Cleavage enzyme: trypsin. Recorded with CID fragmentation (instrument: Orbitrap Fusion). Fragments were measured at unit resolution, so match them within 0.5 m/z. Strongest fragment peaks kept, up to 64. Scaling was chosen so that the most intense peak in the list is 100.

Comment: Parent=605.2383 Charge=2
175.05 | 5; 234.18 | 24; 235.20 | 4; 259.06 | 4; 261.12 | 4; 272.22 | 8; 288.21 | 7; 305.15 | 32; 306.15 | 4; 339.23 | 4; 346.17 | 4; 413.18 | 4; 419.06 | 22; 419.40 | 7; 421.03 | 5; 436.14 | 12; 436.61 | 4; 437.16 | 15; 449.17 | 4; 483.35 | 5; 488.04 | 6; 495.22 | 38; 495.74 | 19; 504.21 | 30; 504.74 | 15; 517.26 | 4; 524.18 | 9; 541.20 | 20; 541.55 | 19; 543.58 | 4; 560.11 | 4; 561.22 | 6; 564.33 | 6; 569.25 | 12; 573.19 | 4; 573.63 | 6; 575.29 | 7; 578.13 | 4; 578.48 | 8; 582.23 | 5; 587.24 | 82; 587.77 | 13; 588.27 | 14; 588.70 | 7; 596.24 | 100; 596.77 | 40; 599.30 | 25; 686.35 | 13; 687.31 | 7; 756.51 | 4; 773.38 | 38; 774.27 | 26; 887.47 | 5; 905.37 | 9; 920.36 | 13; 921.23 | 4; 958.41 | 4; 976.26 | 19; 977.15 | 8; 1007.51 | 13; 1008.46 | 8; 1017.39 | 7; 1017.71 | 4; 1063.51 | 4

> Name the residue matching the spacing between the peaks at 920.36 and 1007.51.
The gap is 87.15, which matches serine (S), residue mass 87.03.

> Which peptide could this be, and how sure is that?
DSSM[Oxidation]SSYMASK - high, 99%

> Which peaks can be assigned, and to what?
a2: 175.05
y2: 234.18
b3-H2O: 272.22
y3-NH3: 288.21
y3: 305.15
b4-H2O: 419.06
y4: 436.14
b4: 437.16
y9-H2O^2: 495.22
y9^2: 504.21
b5: 524.18
y5-NH3: 582.23
parent-H2O^2: 596.24
y5: 599.30
y6: 686.35
y6 M+1: 687.31
y7: 773.38
b8: 905.37
y8: 920.36
y8 M+1: 921.23
b9-H2O: 958.41
b9: 976.26
b9 M+1: 977.15
y9: 1007.51
y9 M+1: 1008.46
b10: 1063.51

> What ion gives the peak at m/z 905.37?
m/z 905.37 is labelled b8, which refers to the first 8 residues (DSSMSSYM), charge 1+.